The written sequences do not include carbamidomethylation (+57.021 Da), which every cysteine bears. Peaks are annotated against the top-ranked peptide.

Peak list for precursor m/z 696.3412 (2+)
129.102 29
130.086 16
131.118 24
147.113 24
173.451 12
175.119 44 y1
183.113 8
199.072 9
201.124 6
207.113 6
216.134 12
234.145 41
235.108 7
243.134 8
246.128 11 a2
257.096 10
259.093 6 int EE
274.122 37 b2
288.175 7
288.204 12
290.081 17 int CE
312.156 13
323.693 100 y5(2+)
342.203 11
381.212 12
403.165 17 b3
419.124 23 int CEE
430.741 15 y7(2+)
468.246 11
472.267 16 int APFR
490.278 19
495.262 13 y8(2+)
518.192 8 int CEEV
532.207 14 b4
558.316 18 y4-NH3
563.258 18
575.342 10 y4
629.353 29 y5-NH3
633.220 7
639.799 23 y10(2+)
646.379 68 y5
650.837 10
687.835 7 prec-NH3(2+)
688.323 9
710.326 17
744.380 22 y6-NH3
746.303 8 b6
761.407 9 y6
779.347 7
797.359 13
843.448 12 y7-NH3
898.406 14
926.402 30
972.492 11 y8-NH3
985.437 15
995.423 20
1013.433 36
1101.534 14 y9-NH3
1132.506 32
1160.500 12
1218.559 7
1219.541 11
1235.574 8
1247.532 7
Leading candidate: LCEEVDAPFRR 99%
Mods: only the fixed ones
Molecular formula: C59H94N18O19S
Monoisotopic mass: 1390.6663 Da
Share of listed intensity explained: 49%
Cleavages seen: 8 of 10
Neutral mass: 1390.668 Da
Residues the ladder does not order: P8-R10
Further peaks fit a co-eluting peptide: RNYEFSESFSK (2+), giving 147.113 is y1; 234.145 is y2; 381.212 is y3; 468.246 is y4; 563.258 is b4; 710.326 is b5; 797.359 is b6; 926.402 is b7; 1013.433 is b8; 1160.500 is b9; 1247.532 is b10

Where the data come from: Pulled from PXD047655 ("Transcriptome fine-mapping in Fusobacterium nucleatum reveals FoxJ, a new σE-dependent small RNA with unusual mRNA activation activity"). This sample is of Fusobacterium nucleatum subsp. nucleatum ATCC 23726 origin. Recorded for this sample: strain: ATCC 23726; material: cells; genome: NZ_CP028109.1. Cleaved with trypsin. Tandem mass spectra were obtained on Orbitrap Fusion by means of HCD fragmentation.